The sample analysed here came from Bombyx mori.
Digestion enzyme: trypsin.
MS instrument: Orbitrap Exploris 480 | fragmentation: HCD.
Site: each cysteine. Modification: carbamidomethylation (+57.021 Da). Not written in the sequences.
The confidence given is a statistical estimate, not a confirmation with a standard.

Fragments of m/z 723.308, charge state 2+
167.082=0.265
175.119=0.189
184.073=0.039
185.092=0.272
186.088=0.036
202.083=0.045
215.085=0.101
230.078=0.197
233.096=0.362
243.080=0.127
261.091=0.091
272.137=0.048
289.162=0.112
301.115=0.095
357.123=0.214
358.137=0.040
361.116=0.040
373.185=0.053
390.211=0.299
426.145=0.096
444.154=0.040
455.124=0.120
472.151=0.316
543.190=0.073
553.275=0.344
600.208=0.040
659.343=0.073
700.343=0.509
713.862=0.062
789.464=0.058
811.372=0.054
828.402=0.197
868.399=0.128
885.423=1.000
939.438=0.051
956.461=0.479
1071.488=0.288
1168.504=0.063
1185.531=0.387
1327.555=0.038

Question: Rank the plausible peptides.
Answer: EMNDAGQFYTNR
Conf.: 0.99
Alternatives: n/a

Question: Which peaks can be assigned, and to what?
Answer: y1 175.119, internal GQ 186.088, internal ND-CO 202.083, internal ND 230.078, a2 233.096, b2-H2O 243.080, b2 261.091, y2-NH3 272.137, y2 289.162, internal NDA 301.115, b3-H2O 357.123, internal NDAG 358.137, internal MND 361.116, y3-NH3 373.185, y3 390.211, b4-H2O 472.151, b5-H2O 543.190, y4 553.275, b6-H2O 600.208, y5 700.343, y6-NH3 811.372, y6 828.402, y7-NH3 868.399, y7 885.423, y8-NH3 939.438, y8 956.461, y9 1071.488, y10-NH3 1168.504, y10 1185.531